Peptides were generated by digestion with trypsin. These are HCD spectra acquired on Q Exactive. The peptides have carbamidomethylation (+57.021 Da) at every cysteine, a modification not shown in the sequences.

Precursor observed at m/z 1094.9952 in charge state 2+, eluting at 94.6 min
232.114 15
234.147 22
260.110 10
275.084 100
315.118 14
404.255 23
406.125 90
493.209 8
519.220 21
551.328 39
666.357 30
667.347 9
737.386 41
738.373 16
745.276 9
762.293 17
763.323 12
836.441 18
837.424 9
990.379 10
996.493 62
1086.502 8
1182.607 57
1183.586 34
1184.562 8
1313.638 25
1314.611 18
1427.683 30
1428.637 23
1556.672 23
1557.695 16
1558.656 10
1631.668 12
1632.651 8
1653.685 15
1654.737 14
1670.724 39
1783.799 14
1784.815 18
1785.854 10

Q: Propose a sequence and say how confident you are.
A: NCMLNENMSVCVADFGLSK
Posterior probability: 0.99

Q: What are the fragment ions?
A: 232.114 int VC-CO | 234.147 y2 | 260.110 int VC | 275.084 b2 | 404.255 y4 | 406.125 b3 | 551.328 y5 | 666.357 y6 | 737.386 y7 | 745.276 b6-NH3 | 762.293 b6 | 996.493 y9 | 1182.607 y11 | 1313.638 y12 | 1427.683 y13

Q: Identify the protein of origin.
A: Tyrosine-protein kinase receptor UFO (AXL, P30530), residues 677 to 695.

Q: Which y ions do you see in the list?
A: y2, y4, y5, y6, y7, y9, y11, y12 and y13.